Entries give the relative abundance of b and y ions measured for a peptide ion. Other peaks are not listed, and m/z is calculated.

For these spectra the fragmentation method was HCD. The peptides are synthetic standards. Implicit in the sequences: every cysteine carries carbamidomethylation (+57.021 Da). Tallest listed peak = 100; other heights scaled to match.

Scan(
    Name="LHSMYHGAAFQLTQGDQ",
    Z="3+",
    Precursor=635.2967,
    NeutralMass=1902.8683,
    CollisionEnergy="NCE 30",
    data={147.076: (100, "y1"), 251.150: (39, "b2"), 262.103: (25, "y2"), 319.125: (17, "y3"), 338.182: (5, "b3"), 385.176: (1, "b6²⁺"), 413.687: (3, "b7²⁺"), 447.183: (12, "y4"), 449.205: (9, "b8²⁺"), 469.223: (2, "b4"), 484.724: (20, "b9²⁺"), 548.231: (8, "y5"), 558.258: (20, "b10²⁺"), 622.287: (80, "b11²⁺"), 632.286: (4, "b5"), 661.315: (3, "y6"), 678.830: (25, "b12²⁺"), 729.353: (10, "b13²⁺"), 769.345: (5, "b6"), 793.383: (4, "b14²⁺"), 821.893: (3, "b15²⁺"), 897.404: (5, "b8"), 968.441: (8, "b9"), 1115.509: (9, "b10"), 1243.568: (10, "b11"), 1356.652: (4, "b12")}
)

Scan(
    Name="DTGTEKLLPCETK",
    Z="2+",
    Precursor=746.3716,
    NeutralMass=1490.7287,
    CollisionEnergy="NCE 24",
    data={147.113: (8, "y1"), 217.082: (3, "b2"), 248.160: (33, "y2"), 274.103: (1, "b3"), 375.151: (7, "b4"), 377.203: (3, "y3"), 494.778: (2, "y8²⁺"), 504.194: (11, "b5"), 537.234: (4, "y4"), 559.300: (3, "y9²⁺"), 609.824: (8, "y10²⁺"), 622.795: (1, "b11²⁺"), 632.289: (8, "b6"), 634.286: (100, "y5"), 638.334: (24, "y11²⁺"), 673.319: (3, "b12²⁺"), 688.858: (92, "y12²⁺"), 745.373: (29, "b7"), 747.371: (37, "y6"), 858.457: (73, "b8"), 860.455: (27, "y7"), 955.509: (2, "b9"), 988.550: (17, "y8"), 1115.540: (4, "b10"), 1117.592: (11, "y9"), 1218.640: (1, "y10"), 1244.583: (22, "b11"), 1275.661: (3, "y11"), 1345.630: (7, "b12")}
)

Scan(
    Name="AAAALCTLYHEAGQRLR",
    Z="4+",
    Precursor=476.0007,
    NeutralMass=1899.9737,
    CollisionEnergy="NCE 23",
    data={143.081: (35, "b2"), 175.119: (1, "y1"), 214.119: (14, "b3"), 277.159: (2, "y7³⁺"), 285.156: (5, "b4"), 288.203: (1, "y2"), 350.714: (3, "y6²⁺"), 377.200: (1, "y9³⁺"), 398.240: (1, "b5"), 415.236: (2, "y7²⁺"), 448.577: (3, "y11³⁺"), 483.765: (6, "y8²⁺"), 501.921: (28, "y12³⁺"), 539.616: (61, "y13³⁺"), 563.295: (52, "y14³⁺"), 565.297: (13, "y9²⁺"), 586.974: (100, "y15³⁺"), 610.653: (14, "y16³⁺"), 621.839: (10, "y10²⁺"), 672.363: (30, "y11²⁺"), 752.378: (41, "y12²⁺"), 808.920: (14, "y13²⁺"), 844.438: (3, "y14²⁺")}
)